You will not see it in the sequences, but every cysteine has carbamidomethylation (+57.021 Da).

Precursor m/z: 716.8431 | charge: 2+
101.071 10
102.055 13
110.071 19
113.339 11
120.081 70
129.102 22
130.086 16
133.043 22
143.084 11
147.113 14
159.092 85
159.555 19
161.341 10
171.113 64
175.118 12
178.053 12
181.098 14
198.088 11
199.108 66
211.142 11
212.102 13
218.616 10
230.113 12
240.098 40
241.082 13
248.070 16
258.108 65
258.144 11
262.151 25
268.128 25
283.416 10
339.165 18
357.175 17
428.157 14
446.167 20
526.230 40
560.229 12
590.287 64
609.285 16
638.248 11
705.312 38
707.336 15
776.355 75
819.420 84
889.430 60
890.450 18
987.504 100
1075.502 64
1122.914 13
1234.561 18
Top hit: PTSCPAPIGEFEK
Estimated confidence: 0.99
Chemical formula: C63H97N15O21S
Calculated monoisotopic mass: 1431.6704 Da
Intensity explained: 42%
Bond coverage: 6 of 12
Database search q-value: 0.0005
Source protein: SPARC (SPARC, P09486)
Termini: one end was not made by the enzyme
Order taken from the database: P1-T2, S3-C4, P7-I8, G9-E12
Labelled peaks: immonium E 102.055, immonium F 120.081, y1-H2O 129.102, y1-NH3 130.086, immonium C(cam) 133.043, y1 147.113, a2 171.113, b2-H2O 181.098, b2 199.108, a3 258.144, b3-H2O 268.128, b4-H2O 428.157, b4 446.167, y5 609.285, y7 819.420, y8 890.450, y9 987.504, y11 1234.561

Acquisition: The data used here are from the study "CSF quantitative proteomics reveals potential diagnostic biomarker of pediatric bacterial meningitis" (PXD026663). Sample organism: Homo sapiens. The sample: material: cerebrospinal fluid. The protein sample was treated with trypsin for digestion. Instrument for these spectra: Q Exactive. Fragments with a clear isotope pattern were recalculated as singly charged ions.